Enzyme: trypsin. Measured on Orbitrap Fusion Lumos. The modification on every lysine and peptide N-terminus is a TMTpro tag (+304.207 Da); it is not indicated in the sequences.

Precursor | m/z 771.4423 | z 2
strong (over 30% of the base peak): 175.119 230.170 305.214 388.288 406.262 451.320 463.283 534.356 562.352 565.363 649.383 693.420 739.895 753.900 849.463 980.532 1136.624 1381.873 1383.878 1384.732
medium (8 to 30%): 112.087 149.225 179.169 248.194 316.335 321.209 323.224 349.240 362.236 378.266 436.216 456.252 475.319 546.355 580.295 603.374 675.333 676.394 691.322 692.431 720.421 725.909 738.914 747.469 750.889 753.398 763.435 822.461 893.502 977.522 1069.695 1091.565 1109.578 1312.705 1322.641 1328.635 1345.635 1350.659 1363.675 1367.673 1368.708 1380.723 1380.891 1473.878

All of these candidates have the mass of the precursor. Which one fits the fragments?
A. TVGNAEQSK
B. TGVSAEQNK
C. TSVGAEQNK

Selected: B, TGVSAEQNK. b and y ions with a match: 7 for A, 15 for B and 12 for C.

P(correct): 99%
Peak identities: y_1 451.320, y_2 565.363, y_3 693.420, y_4 822.461, y_5 893.502, y_6 980.532, y_8 1136.624, b_1 406.262, b_2 463.283, b_3 562.352, b_4 649.383, b_5 720.421, b_6 849.463, b_7 977.522, b_8 1091.565, y_3-NH3 676.394, a_1 378.266, a_3 534.356, whole tag 305.214